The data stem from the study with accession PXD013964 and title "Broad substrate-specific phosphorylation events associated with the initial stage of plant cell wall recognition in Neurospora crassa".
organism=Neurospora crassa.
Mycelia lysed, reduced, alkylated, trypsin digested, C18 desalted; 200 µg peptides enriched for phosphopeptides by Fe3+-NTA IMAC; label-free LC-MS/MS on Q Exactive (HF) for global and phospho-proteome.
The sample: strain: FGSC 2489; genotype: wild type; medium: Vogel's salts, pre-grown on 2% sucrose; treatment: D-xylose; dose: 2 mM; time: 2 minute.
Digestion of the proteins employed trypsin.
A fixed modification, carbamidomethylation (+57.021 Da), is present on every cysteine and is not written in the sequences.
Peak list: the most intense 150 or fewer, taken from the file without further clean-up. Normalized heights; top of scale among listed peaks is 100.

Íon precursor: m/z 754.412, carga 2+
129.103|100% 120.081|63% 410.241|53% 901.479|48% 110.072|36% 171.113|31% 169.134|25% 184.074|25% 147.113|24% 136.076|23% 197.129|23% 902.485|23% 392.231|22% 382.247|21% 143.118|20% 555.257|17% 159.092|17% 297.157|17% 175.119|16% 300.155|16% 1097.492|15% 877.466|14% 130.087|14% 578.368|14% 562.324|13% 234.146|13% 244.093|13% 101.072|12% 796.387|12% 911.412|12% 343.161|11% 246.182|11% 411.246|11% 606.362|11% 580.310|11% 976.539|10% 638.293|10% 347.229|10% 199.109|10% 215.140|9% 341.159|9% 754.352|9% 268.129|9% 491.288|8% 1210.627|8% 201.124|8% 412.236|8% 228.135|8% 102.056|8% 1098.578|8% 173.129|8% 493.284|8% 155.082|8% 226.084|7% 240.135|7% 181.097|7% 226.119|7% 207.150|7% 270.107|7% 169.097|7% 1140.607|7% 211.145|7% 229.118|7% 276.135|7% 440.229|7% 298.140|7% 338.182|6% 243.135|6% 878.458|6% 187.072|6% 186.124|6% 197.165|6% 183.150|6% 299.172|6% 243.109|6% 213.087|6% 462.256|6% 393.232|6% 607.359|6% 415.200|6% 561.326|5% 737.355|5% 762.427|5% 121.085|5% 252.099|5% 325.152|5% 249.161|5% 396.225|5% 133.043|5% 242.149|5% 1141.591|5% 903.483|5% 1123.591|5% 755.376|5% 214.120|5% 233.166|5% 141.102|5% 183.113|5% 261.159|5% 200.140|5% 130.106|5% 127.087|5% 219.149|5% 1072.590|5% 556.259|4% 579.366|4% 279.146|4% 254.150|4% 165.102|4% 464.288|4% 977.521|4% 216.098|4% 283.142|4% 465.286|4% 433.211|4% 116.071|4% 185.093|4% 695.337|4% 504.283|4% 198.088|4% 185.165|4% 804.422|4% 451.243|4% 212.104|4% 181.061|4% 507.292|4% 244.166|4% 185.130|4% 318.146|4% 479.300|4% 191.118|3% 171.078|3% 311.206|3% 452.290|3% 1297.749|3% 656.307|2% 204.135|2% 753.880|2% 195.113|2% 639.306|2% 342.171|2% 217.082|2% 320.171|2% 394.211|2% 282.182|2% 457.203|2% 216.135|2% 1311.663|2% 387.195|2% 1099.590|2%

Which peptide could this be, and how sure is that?
  VPTSFVDTVAGSLSK (confidence 90%)

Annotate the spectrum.
120.081 imm. F, 121.085 imm. F isotope, 129.103 y1-H2O, 130.087 y1-NH3, 130.106 y1-H2O isotope, 147.113 y1, 169.134 a2, 197.129 b2, 216.135 y2-H2O, 234.146 y2, 347.229 y3, 491.288 y5, 562.324 y6, 762.427 y8, 877.466 y9, 976.539 y10, 1123.591 y11, 1210.627 y12, 1311.663 y13

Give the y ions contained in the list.
y1, y2, y3, y5, y6, y8, y9, y10, y11, y12 and y13.

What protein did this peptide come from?
Pre-rRNA-processing protein RIX1 (NCU00059, Q7RW40), residues 172 to 186.